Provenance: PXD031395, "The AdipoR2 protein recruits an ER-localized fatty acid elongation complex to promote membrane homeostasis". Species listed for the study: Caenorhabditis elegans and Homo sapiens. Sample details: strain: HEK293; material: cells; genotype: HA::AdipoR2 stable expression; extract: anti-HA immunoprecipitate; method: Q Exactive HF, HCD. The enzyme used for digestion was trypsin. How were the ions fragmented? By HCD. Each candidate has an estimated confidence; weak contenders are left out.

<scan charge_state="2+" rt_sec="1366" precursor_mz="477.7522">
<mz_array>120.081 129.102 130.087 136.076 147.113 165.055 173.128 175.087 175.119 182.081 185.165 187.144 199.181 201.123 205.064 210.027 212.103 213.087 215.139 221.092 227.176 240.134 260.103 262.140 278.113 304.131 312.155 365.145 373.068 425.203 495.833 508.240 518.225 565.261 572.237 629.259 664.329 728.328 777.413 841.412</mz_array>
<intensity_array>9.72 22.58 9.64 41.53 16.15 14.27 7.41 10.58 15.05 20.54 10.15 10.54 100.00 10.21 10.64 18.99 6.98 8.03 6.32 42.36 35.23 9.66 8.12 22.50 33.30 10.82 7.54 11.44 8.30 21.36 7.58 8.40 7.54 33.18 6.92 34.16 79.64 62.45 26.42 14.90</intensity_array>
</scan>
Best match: ILVGM[+15.9949]YDK (99%)
Mass error: +0.7 ppm
Matched intensity: 66%
Bond coverage: 7 of 7
Organism: Homo sapiens
Neutral mass: 953.490 Da
Residues the ladder does not order: none
Matched peaks:
mz,ion
129.102,y1-H2O
130.087,y1-NH3
136.076,Y immonium
147.113,y1
199.181,a2
205.064,int. GM[+15.9949]
227.176,b2
262.140,y2
304.131,int. VGM[+15.9949]
425.203,y3
508.240,y4-CH4SO
565.261,y5-CH4SO
572.237,y4
629.259,y5
664.329,y6-CH4SO
728.328,y6
777.413,y7-CH4SO
841.412,y7